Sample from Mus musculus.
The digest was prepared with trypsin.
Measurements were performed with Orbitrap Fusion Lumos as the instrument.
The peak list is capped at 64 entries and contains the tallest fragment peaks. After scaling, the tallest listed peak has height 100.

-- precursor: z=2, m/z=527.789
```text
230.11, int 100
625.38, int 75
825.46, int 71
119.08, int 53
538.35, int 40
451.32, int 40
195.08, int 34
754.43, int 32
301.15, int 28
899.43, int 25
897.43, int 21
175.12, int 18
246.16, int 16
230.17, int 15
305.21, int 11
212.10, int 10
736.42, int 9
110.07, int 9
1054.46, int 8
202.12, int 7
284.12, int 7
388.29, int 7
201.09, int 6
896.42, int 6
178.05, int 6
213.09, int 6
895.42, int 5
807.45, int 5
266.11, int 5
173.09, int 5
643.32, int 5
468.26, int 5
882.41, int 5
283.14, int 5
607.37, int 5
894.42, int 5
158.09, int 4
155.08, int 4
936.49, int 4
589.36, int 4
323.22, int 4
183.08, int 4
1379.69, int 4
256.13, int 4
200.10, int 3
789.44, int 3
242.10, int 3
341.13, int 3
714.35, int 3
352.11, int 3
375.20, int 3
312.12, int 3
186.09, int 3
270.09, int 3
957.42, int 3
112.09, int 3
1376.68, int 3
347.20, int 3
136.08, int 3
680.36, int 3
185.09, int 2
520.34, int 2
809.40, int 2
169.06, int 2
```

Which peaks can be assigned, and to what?
451.32 y1 +K[TMTpro] | 538.35 y2 +S | 625.38 y3 +S | 754.43 y4 +E | 825.46 y5 +A | 230.11 b2 +TQ | 301.15 b3 +A | 520.34 y2-H2O | 607.37 y3-H2O | 736.42 y4-H2O | 807.45 y5-H2O | 936.49 y6-NH3 | 468.26 y6-H2O 2+ | 212.10 b2-H2O | 213.09 b2-NH3 | 283.14 b3-H2O | 284.12 b3-NH3 | 202.12 a2 | 173.09 int AE-CO | 183.08 int AE-H2O | 200.10 int QA | 201.09 int AE | 305.21 intact tag

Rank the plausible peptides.
TQAESSK[TMTpro]
Probability: 99%
Other contenders: none found

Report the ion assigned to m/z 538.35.
The ion observed at m/z 538.35 is y2. It represents the last 2 residues (SK), charge 1+.